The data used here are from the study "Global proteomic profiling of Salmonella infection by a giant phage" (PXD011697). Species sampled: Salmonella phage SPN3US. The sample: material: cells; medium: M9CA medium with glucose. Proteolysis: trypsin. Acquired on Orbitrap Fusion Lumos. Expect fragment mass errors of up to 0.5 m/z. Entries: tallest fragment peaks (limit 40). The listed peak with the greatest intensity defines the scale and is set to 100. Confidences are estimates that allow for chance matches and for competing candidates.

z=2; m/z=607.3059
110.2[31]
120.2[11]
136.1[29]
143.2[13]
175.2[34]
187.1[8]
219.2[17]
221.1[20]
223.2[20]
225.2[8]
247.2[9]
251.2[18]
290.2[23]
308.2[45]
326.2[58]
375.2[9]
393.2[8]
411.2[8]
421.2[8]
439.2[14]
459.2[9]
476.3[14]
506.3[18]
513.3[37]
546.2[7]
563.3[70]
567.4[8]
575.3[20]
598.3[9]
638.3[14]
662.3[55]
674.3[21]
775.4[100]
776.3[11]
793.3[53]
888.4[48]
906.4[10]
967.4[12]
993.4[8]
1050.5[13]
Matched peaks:
  175.2 y1
  506.3 y4
  563.3 y5
  662.3 y6
  793.3 y7
  906.4 y8
  993.4 y9
  1050.5 y10
  221.1 b2
  308.2 b3
  421.2 b4
  546.2 y5-NH3
  290.2 b3-H2O
  393.2 a4
  598.3 precursor-H2O++
Match: YGSLMVGPAYR
Est. probability: 99%
Mods: none
Elemental formula: C55H84N14O15S
Precursor error: +0.9 ppm
Matched intensity: 41%
Precursor neutral mass: 1212.597 Da
Order not shown by the fragments: P8-Y10